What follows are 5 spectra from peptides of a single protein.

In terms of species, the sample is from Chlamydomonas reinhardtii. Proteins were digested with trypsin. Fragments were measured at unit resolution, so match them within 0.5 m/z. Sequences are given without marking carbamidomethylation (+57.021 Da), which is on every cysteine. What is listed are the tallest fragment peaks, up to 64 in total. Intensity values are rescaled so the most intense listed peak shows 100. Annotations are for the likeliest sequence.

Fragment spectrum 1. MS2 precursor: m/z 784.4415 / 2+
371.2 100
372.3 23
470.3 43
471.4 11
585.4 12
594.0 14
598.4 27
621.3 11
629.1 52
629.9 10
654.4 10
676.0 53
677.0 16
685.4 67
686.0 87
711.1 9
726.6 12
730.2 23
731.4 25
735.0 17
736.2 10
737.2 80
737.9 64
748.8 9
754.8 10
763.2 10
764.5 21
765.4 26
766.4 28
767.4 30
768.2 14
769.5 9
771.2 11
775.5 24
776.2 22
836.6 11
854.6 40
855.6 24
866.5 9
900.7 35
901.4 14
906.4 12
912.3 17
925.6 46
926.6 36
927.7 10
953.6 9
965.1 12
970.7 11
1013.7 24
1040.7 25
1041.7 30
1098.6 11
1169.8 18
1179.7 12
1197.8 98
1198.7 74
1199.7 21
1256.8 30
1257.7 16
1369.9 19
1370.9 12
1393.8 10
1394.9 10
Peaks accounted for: 371.2 is y3 +PVR; 470.3 is y4 +V; 598.4 is y5 +K; 726.6 is y6 +Q; 854.6 is y8 +AG; 925.6 is y9 +A; 1040.7 is y10 +D; 1169.8 is y11 +E; 585.4 is y11^2; 1256.8 is y12 +S; 629.1 is y12^2; 1369.9 is y13 +L; 685.4 is y13^2; 735.0 is y14^2 +V; 970.7 is b10; 1098.6 is b11 +K; 1197.8 is b12 +V; 1393.8 is b14 +PV; 767.4 is b8-H2O; 953.6 is b10-NH3; 1179.7 is b12-H2O; 775.5 is prec-H2O^2; 372.3 is y3+i; 471.4 is y4+i; 768.2 is b8-H2O+i; 855.6 is y8+i; 1198.7 is b12+i; 1257.7 is y12+i; 1370.9 is y13+i; 1394.9 is b14+i
Call: VVLSEDAAGQKVPVR
Reliability: 0.99

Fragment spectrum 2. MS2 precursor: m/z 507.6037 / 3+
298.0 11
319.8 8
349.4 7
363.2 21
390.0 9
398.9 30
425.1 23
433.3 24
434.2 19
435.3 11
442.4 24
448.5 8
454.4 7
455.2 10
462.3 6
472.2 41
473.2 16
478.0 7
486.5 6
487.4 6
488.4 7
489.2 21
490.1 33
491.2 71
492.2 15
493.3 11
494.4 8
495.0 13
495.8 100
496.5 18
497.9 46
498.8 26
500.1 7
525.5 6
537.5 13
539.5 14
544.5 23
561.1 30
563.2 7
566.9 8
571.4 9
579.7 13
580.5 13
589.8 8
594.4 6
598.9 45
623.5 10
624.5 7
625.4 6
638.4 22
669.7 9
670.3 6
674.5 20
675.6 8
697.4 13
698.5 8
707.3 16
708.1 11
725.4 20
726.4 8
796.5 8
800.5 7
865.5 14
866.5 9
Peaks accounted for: 363.2 is y3 +STR; 491.2 is y5 +GA; 638.4 is y6 +F; 725.4 is y7 +S; 462.3 is y9^2 +VV; 589.8 is y12^2 +PGT; 697.4 is b7; 349.4 is b7^2; 796.5 is b8 +V; 398.9 is b8^2; 442.4 is b9^2 +S; 544.5 is b11^2 +FG; 623.5 is b13^2 +AS; 865.5 is b9-H2O; 492.2 is y5+i; 726.4 is y7+i; 866.5 is b9-H2O+i
Call: QLTPGTVVSFGASTR
Reliability: 0.99

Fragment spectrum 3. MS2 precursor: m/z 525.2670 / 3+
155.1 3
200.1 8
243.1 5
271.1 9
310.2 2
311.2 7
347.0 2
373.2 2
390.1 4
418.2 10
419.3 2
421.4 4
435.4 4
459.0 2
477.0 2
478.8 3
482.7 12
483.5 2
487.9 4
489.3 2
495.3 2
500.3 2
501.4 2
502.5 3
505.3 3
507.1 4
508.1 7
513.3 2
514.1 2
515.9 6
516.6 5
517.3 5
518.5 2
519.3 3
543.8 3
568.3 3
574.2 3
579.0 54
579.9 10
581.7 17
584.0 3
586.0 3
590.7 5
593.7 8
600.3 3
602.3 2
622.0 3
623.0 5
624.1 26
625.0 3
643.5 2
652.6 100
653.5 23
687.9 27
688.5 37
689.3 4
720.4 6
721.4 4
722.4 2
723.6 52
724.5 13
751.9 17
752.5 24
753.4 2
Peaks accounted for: 513.3 is y5; 421.4 is y8^2 +LQS; 579.0 is y11^2 +VTD; 652.6 is y12^2 +F; 687.9 is y13^2 +A; 723.6 is y14^2 +A; 482.7 is y14^3; 751.9 is y15^2 +G; 200.1 is b3 +AGA; 271.1 is b4 +A; 418.2 is b5 +F; 517.3 is b6 +V; 495.3 is y5-H2O; 419.3 is b5+i
Call: AGAAFVTDLQSAHGTK
Reliability: 0.99

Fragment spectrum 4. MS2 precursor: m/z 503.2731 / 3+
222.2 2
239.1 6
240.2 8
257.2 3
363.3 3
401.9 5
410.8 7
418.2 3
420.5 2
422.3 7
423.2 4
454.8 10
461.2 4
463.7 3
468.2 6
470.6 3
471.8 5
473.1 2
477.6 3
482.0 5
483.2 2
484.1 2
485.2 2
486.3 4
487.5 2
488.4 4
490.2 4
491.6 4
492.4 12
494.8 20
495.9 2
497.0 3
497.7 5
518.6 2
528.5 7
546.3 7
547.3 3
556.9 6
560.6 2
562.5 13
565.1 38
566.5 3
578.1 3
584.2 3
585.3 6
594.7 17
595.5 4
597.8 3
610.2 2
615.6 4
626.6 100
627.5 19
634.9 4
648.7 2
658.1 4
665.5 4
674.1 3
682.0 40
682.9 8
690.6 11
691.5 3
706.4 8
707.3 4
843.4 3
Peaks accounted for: 418.2 is y4; 546.3 is y6 +GA; 706.4 is y7 +C; 843.4 is y8 +H; 626.6 is y12^2; 690.6 is y13^2 +Q; 257.2 is b2 +KQ; 566.5 is b5 +PVL; 665.5 is b6 +V; 454.8 is y13-H2O^3; 565.1 is b11-H2O^2; 547.3 is y6+i; 707.3 is y7+i
Call: KQPVLVHCGAGVSR
Reliability: 0.99

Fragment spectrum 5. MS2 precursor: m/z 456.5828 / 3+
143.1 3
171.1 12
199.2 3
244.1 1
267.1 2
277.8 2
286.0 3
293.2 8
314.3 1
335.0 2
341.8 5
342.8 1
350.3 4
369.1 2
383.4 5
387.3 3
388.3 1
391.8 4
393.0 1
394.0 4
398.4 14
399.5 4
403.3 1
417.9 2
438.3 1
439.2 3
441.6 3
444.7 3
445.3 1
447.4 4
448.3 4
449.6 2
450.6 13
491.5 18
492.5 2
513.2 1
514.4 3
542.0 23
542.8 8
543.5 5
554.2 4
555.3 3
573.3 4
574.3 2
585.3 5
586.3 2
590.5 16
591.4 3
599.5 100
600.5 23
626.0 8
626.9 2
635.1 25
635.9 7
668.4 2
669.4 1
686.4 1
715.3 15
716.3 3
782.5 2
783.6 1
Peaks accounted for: 554.2 is y5; 341.8 is y6^2 +K; 398.4 is y7^2 +I; 491.5 is y8^2 +W; 542.0 is y9^2 +T; 599.5 is y10^2 +D; 635.1 is y11^2 +A; 171.1 is b2 +VA; 286.0 is b3 +D; 387.3 is b4 +T; 573.3 is b5 +W; 439.2 is y4-H2O; 590.5 is y10-H2O^2; 626.0 is y11-H2O^2; 668.4 is b6-H2O; 143.1 is a2; 450.6 is prec-H2O^3; 388.3 is b4+i; 574.3 is b5+i; 669.4 is b6-H2O+i
Call: VADTWIKPNAPR
Reliability: 0.99

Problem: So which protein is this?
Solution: protein-tyrosine-phosphatase (CHLRE_07g316600v5, A0A2K3DIQ6).

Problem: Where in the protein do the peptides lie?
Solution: KQPVLVHCGAGVSR (222-235), VVLSEDAAGQKVPVR (310-324), AGAAFVTDLQSAHGTK (435-450), VADTWIKPNAPR (451-462), QLTPGTVVSFGASTR (463-477).

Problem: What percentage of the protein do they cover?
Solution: 72 of 488 amino acid residues (15%).